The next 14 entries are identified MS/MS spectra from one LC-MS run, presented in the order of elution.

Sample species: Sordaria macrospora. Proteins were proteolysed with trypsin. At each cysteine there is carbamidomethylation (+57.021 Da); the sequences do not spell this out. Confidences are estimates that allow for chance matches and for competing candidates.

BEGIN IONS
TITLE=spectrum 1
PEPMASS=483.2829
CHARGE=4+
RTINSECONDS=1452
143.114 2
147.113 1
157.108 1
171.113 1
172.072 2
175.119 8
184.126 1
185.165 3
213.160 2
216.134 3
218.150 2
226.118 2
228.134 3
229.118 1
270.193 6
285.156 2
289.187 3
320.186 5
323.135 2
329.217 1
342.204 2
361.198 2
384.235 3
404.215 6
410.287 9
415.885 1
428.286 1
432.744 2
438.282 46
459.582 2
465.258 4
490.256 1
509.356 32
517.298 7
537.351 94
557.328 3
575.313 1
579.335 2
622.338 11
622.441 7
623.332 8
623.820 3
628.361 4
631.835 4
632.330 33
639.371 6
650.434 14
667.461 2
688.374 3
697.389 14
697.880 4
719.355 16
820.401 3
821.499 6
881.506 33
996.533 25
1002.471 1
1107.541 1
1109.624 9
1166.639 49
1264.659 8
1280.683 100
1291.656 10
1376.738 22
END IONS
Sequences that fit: {"RIPAVINGLDNKPPNRR": 0.99}
Molecular formula: C83H144N30O23
Fragment matches:
- 1280.683: y_11
- 537.351: b_5
- 1166.639: y_10
- 438.282: b_4
- 632.330: y_11-NH3++
- 881.506: y_7
- 509.356: a_5
- 996.533: y_8
- 1376.738: y_12-NH3
- 650.434: b_6
- 697.389: y_12++
- 622.338: y_5-NH3
- 1109.624: y_9
- 410.287: a_4
- 175.119: y_1
- 622.441: a_6
- 639.371: y_5
- 821.499: b_8
- 270.193: b_2
- 320.186: y_5++
- 465.258: y_12+++
- 631.835: y_11-H2O++
- 185.165: internal-VI-CO
- 228.134: internal-IN
- 384.235: y_6++
- 285.156: internal-ING
- 432.744: y_7-NH3++
- 213.160: internal-VI
- 172.072: internal-NG
- 575.313: y_10-NH3++
- 490.256: y_8-NH3++
- 229.118: internal-LD
- 157.108: y_1-H2O
- 184.126: b_3++
- 171.113: internal-AV

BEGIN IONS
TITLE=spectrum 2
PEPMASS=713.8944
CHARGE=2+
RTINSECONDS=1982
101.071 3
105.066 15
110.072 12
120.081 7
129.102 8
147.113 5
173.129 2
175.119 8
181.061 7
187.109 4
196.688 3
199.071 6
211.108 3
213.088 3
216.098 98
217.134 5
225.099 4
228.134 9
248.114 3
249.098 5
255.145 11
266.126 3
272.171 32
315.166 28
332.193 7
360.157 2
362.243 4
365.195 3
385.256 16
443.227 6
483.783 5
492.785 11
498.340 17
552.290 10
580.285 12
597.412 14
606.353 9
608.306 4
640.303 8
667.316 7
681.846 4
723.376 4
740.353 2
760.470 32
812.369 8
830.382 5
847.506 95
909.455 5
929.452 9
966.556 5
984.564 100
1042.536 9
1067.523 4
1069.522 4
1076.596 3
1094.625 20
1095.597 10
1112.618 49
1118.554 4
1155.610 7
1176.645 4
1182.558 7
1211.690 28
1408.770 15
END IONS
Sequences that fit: {"SQVQHSYVLLPR": 0.99}
Molecular formula: C64H103N19O18
Fragment matches:
- 984.564: y_8
- 216.098: b_2
- 847.506: y_7
- 1112.618: y_9
- 272.171: y_2
- 760.470: y_6
- 315.166: b_3
- 1211.690: y_10
- 1094.625: y_9-H2O
- 498.340: y_4
- 385.256: y_3
- 597.412: y_5
- 580.285: b_5
- 110.072: Imm-H
- 255.145: y_2-NH3
- 492.785: y_8++
- 1095.597: y_9-NH3
- 552.290: a_5
- 1042.536: b_9
- 606.353: y_10++
- 228.134: internal-QV
- 929.452: b_8
- 175.119: y_1
- 812.369: b_7-H2O
- 1155.610: b_10
- 667.316: b_6
- 199.071: b_2-NH3
- 443.227: b_4
- 830.382: b_7
- 483.783: y_8-H2O++
- 966.556: y_8-H2O
- 225.099: internal-HS
- 266.126: internal-QH
- 365.195: internal-VQH
- 101.071: Imm-Q

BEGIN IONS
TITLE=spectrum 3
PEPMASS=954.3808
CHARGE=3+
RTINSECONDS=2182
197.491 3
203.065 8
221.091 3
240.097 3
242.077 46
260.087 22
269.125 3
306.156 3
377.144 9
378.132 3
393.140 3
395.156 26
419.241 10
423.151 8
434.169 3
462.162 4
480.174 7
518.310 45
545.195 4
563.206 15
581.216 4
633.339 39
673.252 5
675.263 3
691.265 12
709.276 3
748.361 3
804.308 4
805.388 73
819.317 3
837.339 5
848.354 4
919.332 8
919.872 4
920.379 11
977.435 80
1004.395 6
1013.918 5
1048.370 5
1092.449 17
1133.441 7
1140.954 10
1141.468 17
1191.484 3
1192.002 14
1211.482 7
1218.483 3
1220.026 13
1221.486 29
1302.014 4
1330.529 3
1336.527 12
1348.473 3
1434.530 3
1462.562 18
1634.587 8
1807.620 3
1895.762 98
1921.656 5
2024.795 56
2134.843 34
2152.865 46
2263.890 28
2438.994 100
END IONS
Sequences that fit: {"DSGYGTQQEGGSSRDDEDGDGDDVLMR": 0.99}
Molecular formula: C110H169N35O53S
Fragment matches:
- 2438.994: y_23
- 1895.762: y_18
- 977.435: y_9
- 805.388: y_7
- 2024.795: y_19
- 2152.865: y_20
- 242.077: b_3-H2O
- 518.310: y_4
- 633.339: y_5
- 2134.843: y_20-H2O
- 1221.486: y_11
- 2263.890: y_21-NH3
- 395.156: a_4
- 260.087: b_3
- 1092.449: y_10
- 563.206: b_6-H2O
- 1336.527: y_12
- 691.265: b_7-H2O
- 1140.954: y_21++
- 419.241: y_3
- 423.151: b_4
- 203.065: b_2
- 1211.482: y_23-NH3++
- 480.174: b_5
- 1004.395: y_19-NH3++
- 837.339: b_8
- 1048.370: b_21-H2O++
- 919.872: y_17++
- 462.162: b_5-H2O
- 581.216: b_6
- 221.091: internal-GY
- 709.276: b_7
- 1434.530: y_13-NH3
- 306.156: y_2
- 819.317: b_8-H2O
- 748.361: y_6
- 1191.484: y_22++

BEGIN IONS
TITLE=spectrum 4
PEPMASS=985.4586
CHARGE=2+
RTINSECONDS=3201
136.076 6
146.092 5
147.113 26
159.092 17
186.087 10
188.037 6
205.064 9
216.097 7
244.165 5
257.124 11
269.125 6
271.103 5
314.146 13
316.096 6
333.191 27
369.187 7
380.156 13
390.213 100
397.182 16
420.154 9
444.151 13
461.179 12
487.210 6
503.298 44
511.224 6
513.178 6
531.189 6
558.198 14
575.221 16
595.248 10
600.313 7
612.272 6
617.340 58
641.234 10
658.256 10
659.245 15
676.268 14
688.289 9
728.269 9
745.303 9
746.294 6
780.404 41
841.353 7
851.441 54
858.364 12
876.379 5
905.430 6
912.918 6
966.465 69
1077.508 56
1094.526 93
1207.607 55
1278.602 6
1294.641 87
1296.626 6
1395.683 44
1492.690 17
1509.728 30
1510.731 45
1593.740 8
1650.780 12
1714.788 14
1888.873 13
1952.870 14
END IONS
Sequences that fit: {"AGQGM[Oxidation]NTSIQDAYNLGWK": 0.99}
Molecular formula: C84H128N24O29S
Fragment matches:
- 390.213: y_3
- 1094.526: y_9
- 1294.641: y_11
- 966.465: y_8
- 617.340: y_5
- 1077.508: y_9-NH3
- 1207.607: y_10
- 851.441: y_7
- 1510.731: y_13 13C
- 1395.683: y_12
- 503.298: y_4
- 780.404: y_6
- 1509.728: y_13
- 333.191: y_2
- 147.113: y_1
- 1492.690: y_13-NH3
- 159.092: Imm-W
- 575.221: b_6
- 397.182: b_5-CH4SO
- 659.245: b_7-NH3
- 558.198: b_6-NH3
- 676.268: b_7
- 314.146: b_4
- 444.151: b_5-NH3
- 461.179: b_5
- 257.124: b_3
- 186.087: internal-GQ
- 658.256: b_7-H2O
- 420.154: internal-GM[Oxidation]NT
- 205.064: internal-GM[Oxidation]
- 600.313: y_5-NH3
- 216.097: internal-NT
- 511.224: b_6-CH4SO
- 136.076: Imm-Y
- 612.272: b_7-CH4SO
- 912.918: y_16-NH3++
- 876.379: b_9

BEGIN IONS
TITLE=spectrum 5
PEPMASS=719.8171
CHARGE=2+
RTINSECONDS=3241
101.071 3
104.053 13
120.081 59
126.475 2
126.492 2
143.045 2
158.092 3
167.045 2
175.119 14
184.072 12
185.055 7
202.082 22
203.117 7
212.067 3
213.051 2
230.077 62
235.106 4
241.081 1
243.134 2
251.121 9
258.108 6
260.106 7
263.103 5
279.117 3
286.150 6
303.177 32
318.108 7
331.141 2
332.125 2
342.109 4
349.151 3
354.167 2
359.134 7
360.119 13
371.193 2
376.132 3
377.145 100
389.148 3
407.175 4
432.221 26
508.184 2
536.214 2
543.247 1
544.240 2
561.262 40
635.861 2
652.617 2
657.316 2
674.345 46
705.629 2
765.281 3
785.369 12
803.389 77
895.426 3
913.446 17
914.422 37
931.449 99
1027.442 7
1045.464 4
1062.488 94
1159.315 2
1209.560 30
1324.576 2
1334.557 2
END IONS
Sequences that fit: {"NDFMQELEEQR": 0.99}
Molecular formula: C59H91N17O23S
Fragment matches:
- 377.145: b_3
- 931.449: y_7
- 1062.488: y_8
- 803.389: y_6
- 230.077: b_2
- 120.081: Imm-F
- 674.345: y_5
- 561.262: y_4
- 914.422: y_7-NH3
- 303.177: y_2
- 1209.560: y_9
- 432.221: y_3
- 202.082: a_2
- 175.119: y_1
- 360.119: b_3-NH3
- 104.053: Imm-M
- 251.121: internal-FM-CO
- 359.134: b_3-H2O
- 260.106: internal-MQ
- 258.108: internal-QE
- 286.150: y_2-NH3
- 263.103: internal-DF
- 1045.464: y_8-NH3
- 235.106: internal-DF-CO
- 407.175: internal-FMQ
- 389.148: internal-MQE
- 349.151: a_3
- 158.092: y_1-NH3
- 101.071: Imm-Q
- 279.117: internal-FM
- 212.067: b_2-H2O
- 765.281: b_6
- 508.184: b_4
- 1324.576: y_10
- 544.240: y_4-NH3
- 657.316: y_5-NH3
- 243.134: internal-EL
- 371.193: internal-QEL
- 536.214: internal-FMQE
- 213.051: b_2-NH3
- 543.247: y_4-H2O

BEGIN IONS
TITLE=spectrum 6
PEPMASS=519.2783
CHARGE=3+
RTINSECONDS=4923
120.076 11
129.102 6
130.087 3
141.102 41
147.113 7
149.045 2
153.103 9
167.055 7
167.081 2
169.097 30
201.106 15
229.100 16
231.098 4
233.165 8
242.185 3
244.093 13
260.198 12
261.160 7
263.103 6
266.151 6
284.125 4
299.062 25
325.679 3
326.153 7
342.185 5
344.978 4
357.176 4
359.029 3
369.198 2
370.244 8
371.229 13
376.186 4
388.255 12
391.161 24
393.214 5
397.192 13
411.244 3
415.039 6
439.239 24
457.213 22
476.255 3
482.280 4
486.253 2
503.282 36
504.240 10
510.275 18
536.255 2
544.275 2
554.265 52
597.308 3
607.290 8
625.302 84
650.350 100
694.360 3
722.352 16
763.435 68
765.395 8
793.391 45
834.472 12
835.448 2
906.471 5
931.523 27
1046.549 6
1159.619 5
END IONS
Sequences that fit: {"APPMIDPALFDQLK": 0.98}
Molecular formula: C72H114N16O20S
Fragment matches:
- 650.350: y_5
- 625.302: b_6
- 763.435: y_6
- 554.265: internal-PPMID
- 793.391: b_8
- 141.102: a_2
- 503.282: y_4
- 169.097: b_2
- 931.523: y_8
- 391.161: internal-FDQ
- 439.239: internal-PPMI
- 457.213: internal-PMID
- 510.275: b_5
- 722.352: b_7
- 229.100: internal-PM
- 201.106: internal-PM-CO
- 371.229: y_3-NH3
- 397.192: b_4
- 244.093: internal-DQ
- 260.198: y_2
- 834.472: y_7
- 388.255: y_3
- 607.290: b_6-H2O
- 233.165: internal-LF-CO
- 765.395: a_8
- 370.244: y_3-H2O
- 147.113: y_1
- 261.160: internal-LF
- 326.153: internal-PPM
- 1046.549: y_9
- 263.103: internal-FD
- 266.151: b_3
- 129.102: y_1-H2O
- 342.185: internal-PMI
- 906.471: b_9
- 376.186: internal-LFD
- 357.176: internal-DQL
- 482.280: a_5
- 284.125: internal-DPA
- 130.087: y_1-NH3
- 597.308: a_6
- 694.360: y_12++
- 242.185: y_2-H2O
- 325.679: y_5++
- 486.253: y_4-NH3
- 544.275: internal-PALFD
- 369.198: a_4

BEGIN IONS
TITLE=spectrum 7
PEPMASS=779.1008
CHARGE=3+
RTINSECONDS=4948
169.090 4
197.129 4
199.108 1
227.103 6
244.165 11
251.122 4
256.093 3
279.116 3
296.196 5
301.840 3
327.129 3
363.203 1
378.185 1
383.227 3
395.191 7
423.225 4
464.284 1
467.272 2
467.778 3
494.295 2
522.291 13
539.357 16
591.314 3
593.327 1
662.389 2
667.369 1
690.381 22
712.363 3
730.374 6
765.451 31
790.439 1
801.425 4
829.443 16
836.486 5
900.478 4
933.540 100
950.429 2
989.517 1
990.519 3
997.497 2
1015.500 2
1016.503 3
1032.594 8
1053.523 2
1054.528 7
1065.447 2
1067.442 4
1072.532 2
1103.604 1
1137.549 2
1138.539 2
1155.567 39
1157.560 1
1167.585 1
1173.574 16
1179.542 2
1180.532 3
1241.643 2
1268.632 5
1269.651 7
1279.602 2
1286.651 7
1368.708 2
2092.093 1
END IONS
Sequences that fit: {"QVYDKLVADGTIVPAPEPVVPK": 0.90}
Molecular formula: C108H175N25O32
Fragment matches:
- 933.540: y_9
- 765.451: y_7
- 539.357: y_5
- 1173.574: b_11-NH3
- 829.443: b_7-NH3
- 522.291: internal-PEPVV
- 244.165: y_2
- 1032.594: y_10
- 395.191: internal-PAPE
- 1286.651: b_12-NH3
- 227.103: internal-PE
- 730.374: b_6-NH3
- 836.486: y_8
- 296.196: internal-PVV
- 423.225: internal-PEPV
- 900.478: b_8-NH3
- 197.129: internal-VP
- 591.314: internal-PAPEPV
- 383.227: y_7++
- 1016.503: b_9-NH3 13C
- 1015.500: b_9-NH3
- 467.272: y_9++
- 1072.532: b_10-NH3
- 363.203: a_3
- 199.108: internal-PE-CO
- 2092.093: b_20

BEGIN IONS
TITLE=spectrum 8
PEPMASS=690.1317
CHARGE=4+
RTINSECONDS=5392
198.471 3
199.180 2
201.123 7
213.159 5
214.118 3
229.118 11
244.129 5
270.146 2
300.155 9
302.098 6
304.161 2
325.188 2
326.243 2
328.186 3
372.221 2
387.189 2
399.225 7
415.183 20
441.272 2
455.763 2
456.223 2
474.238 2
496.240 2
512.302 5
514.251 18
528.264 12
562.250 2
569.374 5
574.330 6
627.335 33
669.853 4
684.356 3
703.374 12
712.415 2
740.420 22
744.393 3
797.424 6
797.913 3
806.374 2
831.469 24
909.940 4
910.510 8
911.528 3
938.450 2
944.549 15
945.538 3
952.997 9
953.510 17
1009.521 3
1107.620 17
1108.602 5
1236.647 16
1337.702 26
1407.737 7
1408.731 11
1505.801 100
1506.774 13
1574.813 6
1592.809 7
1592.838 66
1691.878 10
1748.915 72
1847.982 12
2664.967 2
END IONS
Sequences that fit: {"LDADIVILGVGVSPATEYLKENSVVR": 0.99}
Molecular formula: C123H205N31O40
Fragment matches:
- 1505.801: y_13
- 1748.915: y_16
- 1592.838: y_14
- 627.335: b_6
- 1337.702: y_11
- 831.469: y_7
- 740.420: b_7
- 415.183: b_4
- 1107.620: y_9
- 1236.647: y_10
- 944.549: y_8
- 1847.982: y_17
- 703.374: y_6
- 528.264: b_5
- 229.118: b_2
- 1408.731: y_12
- 1691.878: y_15
- 952.997: y_18++
- 300.155: b_3
- 910.510: b_9
- 201.123: a_2
- 399.225: internal-ADIV
- 574.330: y_5
- 1574.813: y_14-H2O
- 302.098: internal-DAD
- 244.129: internal-GVS
- 213.159: internal-IV
- 328.186: internal-DIV
- 744.393: y_13-H2O++
- 214.118: internal-GVG
- 270.146: internal-PAT
- 387.189: a_4
- 326.243: internal-IVI
- 562.250: internal-PATEY
- 441.272: internal-DIVI

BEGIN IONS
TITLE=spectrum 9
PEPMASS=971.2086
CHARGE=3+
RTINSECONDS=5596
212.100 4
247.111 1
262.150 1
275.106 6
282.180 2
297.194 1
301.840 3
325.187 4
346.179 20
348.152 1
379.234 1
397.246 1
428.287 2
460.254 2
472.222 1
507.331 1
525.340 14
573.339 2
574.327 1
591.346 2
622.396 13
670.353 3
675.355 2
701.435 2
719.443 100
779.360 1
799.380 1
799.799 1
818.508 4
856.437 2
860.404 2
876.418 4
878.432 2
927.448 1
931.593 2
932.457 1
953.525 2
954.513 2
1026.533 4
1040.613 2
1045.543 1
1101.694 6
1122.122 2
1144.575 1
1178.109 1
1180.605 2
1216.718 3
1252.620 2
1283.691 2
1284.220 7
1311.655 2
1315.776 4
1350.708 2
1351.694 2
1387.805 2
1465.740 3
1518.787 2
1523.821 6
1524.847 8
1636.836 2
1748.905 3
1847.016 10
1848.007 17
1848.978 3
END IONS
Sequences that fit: {"VVM[Oxidation]PNIYASNGLIHAVDGILVPPPPALK": 0.90}
Molecular formula: C135H219N33O36S
Fragment matches:
- 719.443: y_7
- 346.179: b_3
- 525.340: y_5
- 622.396: y_6
- 1101.694: y_11
- 212.100: internal-PN
- 325.187: internal-PNI
- 818.508: y_8
- 1315.776: y_13
- 670.353: b_6
- 1216.718: y_12
- 282.180: b_3-CH4SO
- 460.254: internal-PPPPA
- 931.593: y_9
- 573.339: internal-PPPPAL
- 428.287: y_4
- 379.234: b_4-CH4SO
- 247.111: internal-VM[Oxidation]
- 472.222: internal-M[Oxidation]PNI

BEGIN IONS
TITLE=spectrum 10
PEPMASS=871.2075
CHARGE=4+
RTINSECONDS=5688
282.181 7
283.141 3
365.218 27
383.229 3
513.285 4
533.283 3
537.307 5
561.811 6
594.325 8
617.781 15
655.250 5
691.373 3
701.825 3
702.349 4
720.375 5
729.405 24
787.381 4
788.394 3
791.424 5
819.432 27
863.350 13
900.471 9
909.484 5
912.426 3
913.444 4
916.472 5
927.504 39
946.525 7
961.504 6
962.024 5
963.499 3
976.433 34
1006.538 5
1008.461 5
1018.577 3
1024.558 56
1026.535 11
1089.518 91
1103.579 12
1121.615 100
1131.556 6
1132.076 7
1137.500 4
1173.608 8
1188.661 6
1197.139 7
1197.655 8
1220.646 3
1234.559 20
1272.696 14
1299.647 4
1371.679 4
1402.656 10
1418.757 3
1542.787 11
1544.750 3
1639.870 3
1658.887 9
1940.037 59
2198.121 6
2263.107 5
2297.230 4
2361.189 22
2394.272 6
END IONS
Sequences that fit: {"[Acetyl]-M[Oxidation]FGNFAHLIPLATAPQGPPKDVPPPTPVNFPR": 0.90}
Molecular formula: C163H245N41O42S
Fragment matches:
- 1121.615: y_10
- 1089.518: b_9
- 1940.037: y_18
- 1024.558: y_9
- 927.504: y_8
- 976.433: b_8
- 729.405: y_6
- 2361.189: b_22
- 863.350: b_7
- 1103.579: y_10-H2O
- 1542.787: b_14
- 282.181: internal-PLA
- 1197.139: y_23++
- 1188.661: y_23-NH3++
- 1131.556: b_21++
- 2394.272: b_23-CH4SO
- 962.024: y_18-NH3++
- 909.484: y_8-H2O
- 655.250: b_5
- 1006.538: y_9-H2O
- 1299.647: b_11
- 533.283: y_4
- 383.229: internal-PLAT
- 1220.646: b_23-H2O++
- 1639.870: y_15-H2O
- 283.141: internal-PQG
Probably mixed in: ILSFLSYCGGLPAPEDSDNPLGYK, charge 3, m/z 871.76; its peaks: y_6 691.373, y_9 1008.461, y_10 1137.500, y_11 1234.559, y_13 1402.656

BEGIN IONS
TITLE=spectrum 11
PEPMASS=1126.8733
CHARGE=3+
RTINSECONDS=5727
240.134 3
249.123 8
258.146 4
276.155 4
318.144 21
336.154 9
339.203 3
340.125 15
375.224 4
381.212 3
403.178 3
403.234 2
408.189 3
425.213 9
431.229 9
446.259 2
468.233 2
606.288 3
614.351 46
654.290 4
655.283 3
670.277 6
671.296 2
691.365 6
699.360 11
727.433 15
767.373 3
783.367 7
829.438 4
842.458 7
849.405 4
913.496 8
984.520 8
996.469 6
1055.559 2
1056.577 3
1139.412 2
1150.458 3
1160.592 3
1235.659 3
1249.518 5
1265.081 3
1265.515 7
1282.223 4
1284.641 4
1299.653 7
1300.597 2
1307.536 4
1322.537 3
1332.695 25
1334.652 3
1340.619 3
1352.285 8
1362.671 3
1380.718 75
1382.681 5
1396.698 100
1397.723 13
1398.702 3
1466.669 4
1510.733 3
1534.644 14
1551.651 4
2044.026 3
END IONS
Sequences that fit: {"TFSLPPSVMEDCSFVGVEPPM[Oxidation]AAADIPAAVEK": 0.85, "something else": 0.15}
Molecular formula: C149H232N34O49S3
Fragment matches:
- 1396.698: y_14
- 614.351: y_6
- 318.144: b_3-H2O
- 727.433: y_7
- 336.154: b_3
- 431.229: b_4-H2O
- 249.123: b_2
- 913.496: y_9
- 984.520: y_10
- 842.458: y_8
- 1299.653: y_13
- 258.146: y_2-H2O
- 829.438: b_8
- 276.155: y_2
- 375.224: y_3
- 381.212: internal-PPSV
- 1235.659: y_13-CH4SO
- 240.134: internal-PAA
- 339.203: internal-PAAV
- 403.234: internal-FVGV
- 1055.559: y_11
- 446.259: y_4

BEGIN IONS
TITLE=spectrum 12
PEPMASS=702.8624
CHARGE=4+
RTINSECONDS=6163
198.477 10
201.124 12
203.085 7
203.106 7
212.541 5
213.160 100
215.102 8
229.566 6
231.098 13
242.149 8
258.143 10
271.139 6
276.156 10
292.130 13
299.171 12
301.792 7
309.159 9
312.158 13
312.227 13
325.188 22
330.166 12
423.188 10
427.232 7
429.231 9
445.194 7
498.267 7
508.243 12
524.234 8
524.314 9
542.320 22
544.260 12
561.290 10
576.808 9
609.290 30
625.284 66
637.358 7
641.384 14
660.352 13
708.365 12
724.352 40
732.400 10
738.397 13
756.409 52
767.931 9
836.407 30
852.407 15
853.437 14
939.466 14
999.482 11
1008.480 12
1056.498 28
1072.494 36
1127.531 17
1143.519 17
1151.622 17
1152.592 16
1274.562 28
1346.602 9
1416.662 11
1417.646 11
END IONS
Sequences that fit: {"VIVTEVDPINALQAAMAGYQVTTM[Oxidation]EK": 0.98}
Molecular formula: C122H202N30O41S2
Fragment matches:
- 213.160: b_2
- 625.284: y_5
- 756.409: b_7
- 724.352: y_6
- 1072.494: y_9
- 1274.562: y_11
- 325.188: internal-PIN
- 542.320: b_5
- 1151.622: b_11
- 1143.519: y_10
- 852.407: y_7
- 641.384: b_6
- 231.098: internal-TE
- 660.352: y_6-CH4SO
- 738.397: b_7-H2O
- 292.130: internal-YQ
- 312.227: b_3
- 330.166: internal-VTE
- 508.243: y_8++
- 201.124: internal-VT
- 299.171: internal-INA
- 1416.662: y_13
- 561.290: y_5-CH4SO
- 258.143: y_2-H2O
- 276.156: y_2
- 423.188: y_3
- 524.314: b_5-H2O
- 429.231: internal-VTEV
- 215.102: internal-VD
- 242.149: internal-LQ
- 524.234: y_4
- 445.194: internal-TEVD
- 427.232: internal-NALQ
- 203.085: internal-AM
- 271.139: internal-QAA

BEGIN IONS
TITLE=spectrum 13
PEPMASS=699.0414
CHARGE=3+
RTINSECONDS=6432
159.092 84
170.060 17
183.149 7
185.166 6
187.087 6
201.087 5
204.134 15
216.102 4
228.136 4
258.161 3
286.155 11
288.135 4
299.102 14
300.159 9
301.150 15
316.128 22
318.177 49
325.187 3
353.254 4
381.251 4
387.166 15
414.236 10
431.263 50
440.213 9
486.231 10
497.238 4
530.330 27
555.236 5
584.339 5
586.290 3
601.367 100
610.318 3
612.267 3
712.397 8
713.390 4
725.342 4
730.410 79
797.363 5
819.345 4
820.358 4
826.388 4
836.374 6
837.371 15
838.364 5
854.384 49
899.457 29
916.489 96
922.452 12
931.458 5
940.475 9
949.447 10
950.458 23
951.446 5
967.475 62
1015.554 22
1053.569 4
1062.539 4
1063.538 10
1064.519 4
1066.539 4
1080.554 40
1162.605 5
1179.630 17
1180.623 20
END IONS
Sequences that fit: {"LGPINDDELLVWEAVINGK": 0.99}
Molecular formula: C95H151N23O30
Fragment matches:
- 601.367: y_6
- 916.489: y_8
- 159.092: Imm-W
- 730.410: y_7
- 967.475: b_9
- 431.263: y_4
- 318.177: y_3
- 854.384: b_8
- 1080.554: b_10
- 899.457: y_8-NH3
- 530.330: y_5
- 950.458: b_9-NH3
- 1015.554: y_9
- 316.128: internal-WE
- 1179.630: b_11
- 387.166: internal-WEA
- 301.150: y_3-NH3
- 204.134: y_2
- 837.371: b_8-NH3
- 286.155: internal-VW
- 486.231: internal-VWEA
- 414.236: y_4-NH3
- 1063.538: b_10-NH3
- 440.213: internal-PIND
- 712.397: y_7-H2O
- 836.374: b_8-H2O
- 1162.605: b_11-NH3
- 584.339: y_6-NH3
- 201.087: internal-EA
- 713.390: y_7-NH3
- 725.342: b_7
- 288.135: internal-WE-CO
- 381.251: b_4
- 228.136: internal-IN
- 1062.539: b_10-H2O
- 353.254: a_4
- 258.161: internal-VW-CO
- 325.187: internal-PIN
- 610.318: b_6

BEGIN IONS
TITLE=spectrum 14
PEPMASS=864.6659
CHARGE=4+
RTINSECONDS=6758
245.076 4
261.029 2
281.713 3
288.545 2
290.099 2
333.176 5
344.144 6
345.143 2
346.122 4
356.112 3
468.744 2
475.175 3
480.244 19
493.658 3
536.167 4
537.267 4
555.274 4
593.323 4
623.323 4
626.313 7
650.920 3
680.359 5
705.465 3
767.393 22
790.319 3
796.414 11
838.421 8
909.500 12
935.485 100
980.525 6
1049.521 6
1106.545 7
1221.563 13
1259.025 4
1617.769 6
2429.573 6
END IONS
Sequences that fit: {"ASEGPLAGILAYTEDEVVSSDMNGNPASSIFDAK": 0.90}
Molecular formula: C148H231N37O56S
Fragment matches:
- 935.485: y_9
- 767.393: y_7
- 480.244: y_4
- 909.500: b_10
- 796.414: b_9
- 838.421: y_8
- 626.313: b_7
- 1106.545: y_11
- 1617.769: b_16
- 344.144: internal-DEV
- 1049.521: y_10
- 980.525: b_11
- 680.359: y_6
- 333.176: y_3
- 537.267: b_6-H2O
- 245.076: internal-ED
- 555.274: b_6
- 593.323: y_5
- 346.122: internal-TED
- 290.099: internal-SSD
- 345.143: b_4